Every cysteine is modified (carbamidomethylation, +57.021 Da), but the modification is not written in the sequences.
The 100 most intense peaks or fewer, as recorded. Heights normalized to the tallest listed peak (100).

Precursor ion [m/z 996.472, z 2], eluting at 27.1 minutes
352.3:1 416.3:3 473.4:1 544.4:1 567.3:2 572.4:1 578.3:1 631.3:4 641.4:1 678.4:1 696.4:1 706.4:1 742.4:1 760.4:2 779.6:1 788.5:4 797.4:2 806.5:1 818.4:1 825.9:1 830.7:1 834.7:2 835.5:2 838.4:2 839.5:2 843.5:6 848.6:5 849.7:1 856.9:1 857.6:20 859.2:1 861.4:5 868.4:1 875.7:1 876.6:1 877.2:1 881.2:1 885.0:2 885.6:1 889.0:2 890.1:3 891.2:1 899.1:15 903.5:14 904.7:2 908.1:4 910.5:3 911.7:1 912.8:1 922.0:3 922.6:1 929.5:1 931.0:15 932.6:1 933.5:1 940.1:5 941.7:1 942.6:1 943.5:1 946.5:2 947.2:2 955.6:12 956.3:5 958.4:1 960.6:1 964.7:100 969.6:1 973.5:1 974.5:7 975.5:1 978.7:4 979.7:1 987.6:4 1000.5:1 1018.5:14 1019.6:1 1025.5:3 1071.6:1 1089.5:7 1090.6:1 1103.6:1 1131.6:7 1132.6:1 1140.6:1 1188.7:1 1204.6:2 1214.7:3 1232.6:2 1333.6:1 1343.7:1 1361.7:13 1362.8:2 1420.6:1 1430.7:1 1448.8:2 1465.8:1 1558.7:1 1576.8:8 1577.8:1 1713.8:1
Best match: SKTRVSEDN[Deamidated]ITESQHM[Oxidation]L [confident, 99%]
Modified residues: deamidation on N9 and oxidation on M16 | Bonds covered: 8 of 16 | Measured neutral mass: 1990.929 Da | Order not fixed by the main ion series: S1-E7, T11-E12, S13-Q14
Matched peaks: 416.3 (y(3)) | 631.3 (y(5)) | 788.5 (b(7)) | 843.5 (y(7)-H2O) | 857.6 (b(15)(2+)) | 861.4 (y(7)) | 903.5 (b(8)) | 904.7 (b(8) iso1) | 931.0 (b(16)(2+)) | 974.5 (y(8)) | 975.5 (y(8) iso1) | 987.6 (precursor-H2O(2+)) | 1018.5 (b(9)) | 1019.6 (b(9) iso1) | 1089.5 (y(9)) | 1090.6 (y(9) iso1) | 1131.6 (b(10)) | 1132.6 (b(10) iso1) | 1204.6 (y(10)) | 1214.7 (b(11)-H2O) | 1361.7 (b(12)) | 1362.8 (b(12) iso1) | 1576.8 (b(14)) | 1577.8 (b(14) iso1)

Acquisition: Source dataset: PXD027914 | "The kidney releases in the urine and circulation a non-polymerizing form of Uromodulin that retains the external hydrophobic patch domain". Sample source (organism): Homo sapiens. Sample details: method: Orbitrap Fusion Lumos, chymotrypsin digest, CID. Peptides were generated by digestion with chymotrypsin. Fragmentation method: CID. Fragment tolerance: 0.5 m/z.